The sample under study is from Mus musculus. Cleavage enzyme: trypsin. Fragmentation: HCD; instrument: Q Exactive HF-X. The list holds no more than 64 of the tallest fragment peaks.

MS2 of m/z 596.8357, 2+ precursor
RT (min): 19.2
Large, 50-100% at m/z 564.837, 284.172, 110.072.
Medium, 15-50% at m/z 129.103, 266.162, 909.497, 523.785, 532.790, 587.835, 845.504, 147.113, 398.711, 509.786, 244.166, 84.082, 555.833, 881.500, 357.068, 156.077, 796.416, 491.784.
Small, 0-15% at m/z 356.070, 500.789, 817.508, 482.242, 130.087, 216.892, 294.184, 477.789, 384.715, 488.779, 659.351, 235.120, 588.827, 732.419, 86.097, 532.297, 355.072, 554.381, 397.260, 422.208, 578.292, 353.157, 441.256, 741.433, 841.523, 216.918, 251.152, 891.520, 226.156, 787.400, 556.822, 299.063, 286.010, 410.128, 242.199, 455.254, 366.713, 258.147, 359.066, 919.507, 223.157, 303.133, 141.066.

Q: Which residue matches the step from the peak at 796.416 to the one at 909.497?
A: Spacing 113.081 -> leucine or isoleucine (L/I), residue mass 113.084.

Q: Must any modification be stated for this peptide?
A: Yes. Modification entry: oxidation on M4.

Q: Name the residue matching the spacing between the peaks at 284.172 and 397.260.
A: They sit 113.088 apart, and that matches leucine or isoleucine (L/I) (residue mass 113.084).

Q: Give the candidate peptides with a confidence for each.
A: RILM[+15.9949]EHIHK (confidence 95%)

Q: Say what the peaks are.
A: 564.837 -> precursor-CH4SO^2, 284.172 -> y2, 110.072 -> imm. H, 129.103 -> y1-H2O, 266.162 -> y2-H2O, 909.497 -> b7, 523.785 -> b8^2, 587.835 -> precursor-H2O^2, 845.504 -> b7-CH4SO, 147.113 -> y1, 398.711 -> b6^2, 509.786 -> y8-H2O^2, 84.082 -> imm. K-NH3, 881.500 -> a7, 796.416 -> b6, 130.087 -> y1-NH3, 659.351 -> b5, 732.419 -> b6-CH4SO, 86.097 -> imm. L/I, 397.260 -> y3, 242.199 -> a2, 455.254 -> b7^2

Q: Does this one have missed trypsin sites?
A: Cleavage was missed after R1, for a total of 1.